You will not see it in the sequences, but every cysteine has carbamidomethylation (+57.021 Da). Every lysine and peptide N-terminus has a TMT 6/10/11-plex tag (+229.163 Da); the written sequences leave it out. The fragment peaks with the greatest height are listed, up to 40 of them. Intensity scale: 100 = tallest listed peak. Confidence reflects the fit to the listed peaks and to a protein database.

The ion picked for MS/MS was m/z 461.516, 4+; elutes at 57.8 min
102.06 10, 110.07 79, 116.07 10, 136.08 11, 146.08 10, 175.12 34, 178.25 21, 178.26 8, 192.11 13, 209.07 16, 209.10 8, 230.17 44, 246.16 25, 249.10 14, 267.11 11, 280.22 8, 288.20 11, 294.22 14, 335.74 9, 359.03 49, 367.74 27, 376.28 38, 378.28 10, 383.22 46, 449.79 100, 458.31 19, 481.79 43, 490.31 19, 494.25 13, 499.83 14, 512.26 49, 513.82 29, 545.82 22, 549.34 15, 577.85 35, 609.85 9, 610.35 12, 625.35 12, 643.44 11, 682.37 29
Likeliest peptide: KM[Oxidation]LDQAGLEHAR
Certainty: near certain, 99%
Mods: oxidation on M2
Chemical formula: C73[13C]8H137N21[15N]2O23S
Share of listed intensity explained: 54%
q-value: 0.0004
Species: Desulfitobacterium hafniense
Observed mass: 1842.035 Da
Peaks accounted for: immonium E = 102.06; immonium H = 110.07; y1 = 175.12; y3++ = 192.11; internal HA = 209.10; tag ion = 230.17; y2 = 246.16; internal EH-H2O = 249.10; internal EH = 267.11; b1++ = 294.22; b2++ = 367.74; y3 = 383.22; b4++ = 481.79; y4-H2O = 494.25; y4 = 512.26; b5++ = 545.82; b7++ = 609.85; b7++ isotope = 610.35; y5 = 625.35; y6 = 682.37

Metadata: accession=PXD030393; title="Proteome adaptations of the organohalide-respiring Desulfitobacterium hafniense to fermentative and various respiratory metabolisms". Organism(s): Desulfitobacterium hafniense DCB-2. Protease used: trypsin. Spectra from Orbitrap Fusion Lumos, fragmentation method HCD.